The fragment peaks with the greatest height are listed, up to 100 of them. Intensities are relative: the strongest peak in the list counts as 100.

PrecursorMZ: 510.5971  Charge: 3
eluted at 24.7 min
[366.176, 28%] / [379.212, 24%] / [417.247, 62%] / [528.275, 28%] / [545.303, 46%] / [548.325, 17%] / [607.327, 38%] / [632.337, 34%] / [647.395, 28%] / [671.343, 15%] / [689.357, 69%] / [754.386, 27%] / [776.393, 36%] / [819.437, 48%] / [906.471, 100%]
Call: LQHLDFSGSQIER
Certainty: 0.99
Close rivals: n/a
Modifications: none | Molecular formula: C66H104N20O22 | Calculated mass: 1528.7634 Da | Precursor mass error: +4.0 ppm | Backbone bonds with an ion: 7 of 12
Interpreted peaks: internal HLD = 366.176, b3 = 379.212, y3 = 417.247, y4-NH3 = 528.275, y4 = 545.303, b5 = 607.327, y5 = 632.337, y6-H2O = 671.343, y6 = 689.357, b6 = 754.386, y7 = 776.393

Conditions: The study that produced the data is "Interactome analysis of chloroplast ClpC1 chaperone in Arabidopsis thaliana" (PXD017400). Source species: Arabidopsis thaliana. Experimental condition: material: rosette leaf, StrepTactin affinity eluate. Cleavage enzyme: trypsin. Mass spectrometer: Q Exactive.